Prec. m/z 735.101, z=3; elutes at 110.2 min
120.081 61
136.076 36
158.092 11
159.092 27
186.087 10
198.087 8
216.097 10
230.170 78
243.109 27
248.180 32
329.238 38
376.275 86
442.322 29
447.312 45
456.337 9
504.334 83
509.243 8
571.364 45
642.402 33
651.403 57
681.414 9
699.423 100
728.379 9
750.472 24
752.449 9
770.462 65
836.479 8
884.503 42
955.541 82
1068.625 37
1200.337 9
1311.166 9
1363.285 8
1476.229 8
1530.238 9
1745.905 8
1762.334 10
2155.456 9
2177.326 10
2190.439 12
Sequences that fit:
- (tmt)-VIEAGANALVAGSAVFGAK(tmt) | very high
Modifications: a TMT 6/10/11-plex tag on the N-terminus and a TMT 6/10/11-plex tag on K19
Monoisotopic mass: 2202.2778 Da
Matched intensity: 82%
Bond coverage: 14 of 18
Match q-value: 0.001
Measured neutral mass: 2202.281 Da
Peak identities:
F immonium: 120.081
internal AN-CO: 158.092
internal AN: 186.087
internal AGS-H2O: 198.087
internal AGS: 216.097
whole tag: 230.170
internal GAN: 243.109
b1: 329.238
y1: 376.275
b2: 442.322
y2: 447.312
y3: 504.334
b3: 571.364
b4: 642.402
y4: 651.403
b5-H2O: 681.414
b5: 699.423
y5: 750.472
b6-H2O: 752.449
b6: 770.462
b7: 884.503
b8: 955.541
b9: 1068.625

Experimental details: The protease used was trypsin. Instrument: Q Exactive; fragmentation: HCD.